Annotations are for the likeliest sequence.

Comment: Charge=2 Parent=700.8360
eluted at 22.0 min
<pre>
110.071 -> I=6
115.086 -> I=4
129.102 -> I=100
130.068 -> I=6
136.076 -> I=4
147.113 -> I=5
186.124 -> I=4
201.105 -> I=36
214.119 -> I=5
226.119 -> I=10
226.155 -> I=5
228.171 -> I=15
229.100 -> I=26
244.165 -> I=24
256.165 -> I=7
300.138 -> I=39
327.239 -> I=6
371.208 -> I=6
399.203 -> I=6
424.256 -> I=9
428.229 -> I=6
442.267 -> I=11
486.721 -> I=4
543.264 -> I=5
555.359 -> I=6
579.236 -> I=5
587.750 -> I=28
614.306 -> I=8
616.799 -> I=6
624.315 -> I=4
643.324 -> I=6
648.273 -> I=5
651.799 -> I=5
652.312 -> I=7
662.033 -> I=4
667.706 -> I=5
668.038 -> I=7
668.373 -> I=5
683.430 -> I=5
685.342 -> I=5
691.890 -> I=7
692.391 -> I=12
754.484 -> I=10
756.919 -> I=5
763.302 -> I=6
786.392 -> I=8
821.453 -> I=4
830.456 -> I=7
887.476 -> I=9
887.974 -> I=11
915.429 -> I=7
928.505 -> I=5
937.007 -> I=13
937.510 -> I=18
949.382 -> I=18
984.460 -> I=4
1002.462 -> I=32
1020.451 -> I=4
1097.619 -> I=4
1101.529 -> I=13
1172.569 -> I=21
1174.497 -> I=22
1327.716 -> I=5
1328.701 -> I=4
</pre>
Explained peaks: 147.11 = y1 +K | 371.21 = y3 +SH | 428.23 = y4 +G | 614.31 = y5 +W | 685.34 = y6 +A | 786.39 = y7 +T | 915.43 = y8 +E | 1002.46 = y9 +S | 1101.53 = y10 +V | 1172.57 = y11 +A | 652.31 = y12++ +M | 229.10 = b2 +[Delta:H(2)C(2)]-AM | 300.14 = b3 +A | 399.20 = b4 +V | 129.10 = y1-H2O | 984.46 = y9-H2O | 201.11 = a2 | 110.07 = H immonium
Plausible peptides:
1. [Delta:H(2)C(2)]-AMAVSETAWGSHK [85%]
PTMs: an acetaldehyde adduct on the N-terminus
Calculated monoisotopic mass: 1399.6554 Da
Mass error: +1.4 ppm
Backbone bonds with an ion: 11 of 12
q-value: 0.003
Organism: Akkermansia muciniphila
Observed mass: 1399.657 Da

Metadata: Biological source: Akkermansia muciniphila ATCC BAA-835. Cleaved with trypsin. Note that the data were acquired on Orbitrap Exploris 480 with HCD fragmentation.